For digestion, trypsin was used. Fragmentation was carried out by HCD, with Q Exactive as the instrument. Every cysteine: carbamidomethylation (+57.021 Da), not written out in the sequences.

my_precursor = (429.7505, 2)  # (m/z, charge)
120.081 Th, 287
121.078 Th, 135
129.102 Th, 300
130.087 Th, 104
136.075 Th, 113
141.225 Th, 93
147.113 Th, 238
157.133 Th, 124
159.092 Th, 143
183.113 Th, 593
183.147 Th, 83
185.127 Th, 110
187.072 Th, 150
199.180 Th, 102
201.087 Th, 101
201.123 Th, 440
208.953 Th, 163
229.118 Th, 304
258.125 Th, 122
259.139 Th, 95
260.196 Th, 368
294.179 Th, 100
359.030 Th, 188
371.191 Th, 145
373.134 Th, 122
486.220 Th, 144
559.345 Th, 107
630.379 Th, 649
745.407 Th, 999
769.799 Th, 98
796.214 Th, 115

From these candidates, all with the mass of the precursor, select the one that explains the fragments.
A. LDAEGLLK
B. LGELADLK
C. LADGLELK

A

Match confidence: 95%
Fragment assignments: 147.113 [y1], 260.196 [y2], 559.345 [y5], 630.379 [y6], 745.407 [y7], 229.118 [b2], 486.220 [b5], 129.102 [y1-H2O], 130.087 [y1-NH3], 201.123 [a2], 187.072 [int. DA], 201.087 [int. AE], 371.191 [int. AEGL], 373.134 [int. DAEG]